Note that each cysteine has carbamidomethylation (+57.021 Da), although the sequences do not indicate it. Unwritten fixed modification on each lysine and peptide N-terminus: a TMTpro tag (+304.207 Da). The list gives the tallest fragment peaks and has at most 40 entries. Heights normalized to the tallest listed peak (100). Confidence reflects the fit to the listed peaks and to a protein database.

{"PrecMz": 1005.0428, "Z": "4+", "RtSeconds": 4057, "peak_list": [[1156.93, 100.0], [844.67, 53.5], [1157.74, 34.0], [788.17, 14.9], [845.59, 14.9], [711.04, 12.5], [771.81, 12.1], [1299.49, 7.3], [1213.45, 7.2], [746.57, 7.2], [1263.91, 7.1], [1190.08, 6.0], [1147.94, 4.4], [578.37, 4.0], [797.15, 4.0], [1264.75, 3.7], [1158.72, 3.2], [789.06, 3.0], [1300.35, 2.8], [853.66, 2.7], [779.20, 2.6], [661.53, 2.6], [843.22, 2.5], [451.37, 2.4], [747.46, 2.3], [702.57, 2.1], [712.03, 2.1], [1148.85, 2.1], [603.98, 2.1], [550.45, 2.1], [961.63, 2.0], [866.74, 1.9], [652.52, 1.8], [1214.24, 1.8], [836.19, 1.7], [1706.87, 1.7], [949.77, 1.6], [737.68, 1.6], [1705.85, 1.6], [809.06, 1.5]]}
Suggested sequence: ATTPASTANSDVATIPTDTPLKEENEGFVK
Confidence in the match: very likely, 90%
Alternative assignments: nothing close
Formula: C157[13C]21H289N37[15N]6O60
Calculated monoisotopic mass: 4016.1412 Da
Mass error: +0.2 ppm
Matched intensity: 69%
Bond coverage: 7 of 29
Protein: C-Jun-amino-terminal kinase-interacting protein 4 (SPAG9, O60271)
Residues: 274-303
Neutral mass: 4016.142 Da
Stretches of unproven order: A1-T3, P4-A5, S6-V12, P16-V29
Ion assignments:
451.37: y1
578.37: b3
711.04: b12++
746.57: b5
747.46: b5 M+1
771.81: y15+++
788.17: b14-H2O++
844.67: b15-H2O++ or y9++
853.66: b15++
1156.93: y15++
1213.45: y16++
1263.91: y17++
1299.49: y18++
1705.85: b15
1706.87: b15 M+1

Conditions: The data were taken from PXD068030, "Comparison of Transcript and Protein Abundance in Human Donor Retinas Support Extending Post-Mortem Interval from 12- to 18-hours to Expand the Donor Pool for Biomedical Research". The analysed material came from Homo sapiens. The sample: material: retina (macular punch inferior to fovea); mixed in multiplex: post-mortem interval 12 h and 18 h, 7 donors; fraction: high pH fraction 23% acetonitrile. Proteolysis: trypsin. Acquisition: CID on Orbitrap Eclipse. Low-resolution MS/MS; allow 0.5 m/z on fragment masses.